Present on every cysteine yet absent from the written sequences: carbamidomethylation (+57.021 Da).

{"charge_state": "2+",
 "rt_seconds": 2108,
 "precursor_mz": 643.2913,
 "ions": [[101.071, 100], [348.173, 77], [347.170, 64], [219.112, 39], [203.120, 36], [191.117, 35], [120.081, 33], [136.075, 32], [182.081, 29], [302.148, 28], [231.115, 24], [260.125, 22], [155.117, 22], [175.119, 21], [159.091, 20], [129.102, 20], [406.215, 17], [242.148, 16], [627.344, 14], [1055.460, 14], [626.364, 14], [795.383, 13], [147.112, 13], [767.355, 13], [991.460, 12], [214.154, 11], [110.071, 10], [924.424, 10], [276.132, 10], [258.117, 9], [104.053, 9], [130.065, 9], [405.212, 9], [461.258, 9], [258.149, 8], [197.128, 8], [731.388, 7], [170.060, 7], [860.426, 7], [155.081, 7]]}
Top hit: VMMESLM[Oxidation]CLR [0.90]
Modifications: oxidation on M7 | Formula: C51H92N14O16S4 | Theoretical neutral mass: 1284.5699 Da | Error: -1.4 ppm | Cleavages seen: 4 of 9 | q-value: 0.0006 | Precursor neutral mass: 1284.568 Da | Residues the ladder does not order: V1-M2, S5-L9
Fragment matches:
104.053,immonium M
175.119,y1
203.120,a2
231.115,b2
731.388,y6-CH4SO
795.383,y6
860.426,y7-CH4SO
924.424,y7
991.460,y8-CH4SO
1055.460,y8

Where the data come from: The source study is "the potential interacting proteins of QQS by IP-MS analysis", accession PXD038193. This sample is of Arabidopsis thaliana origin. The study looks for proteins that interact with QQS in Arabidopsis anthers at flower stages 12-15. Anthers from plants overexpressing tagged QQS (35S:QQS-Flag or 35S:QQS-GFP) and from wild type were immunoprecipitated with anti-FLAG or anti-GFP and analysed by MS. Wild type serves as the background control for each tag. Conditions of this sample: material: anthers; time: flower stage 12-15; genotype: QQS overexpression (35S:QQS-Flag); extract: anti-FLAG immunoprecipitation. Proteolysis: trypsin. Fragmentation by HCD; spectra measured on LTQ.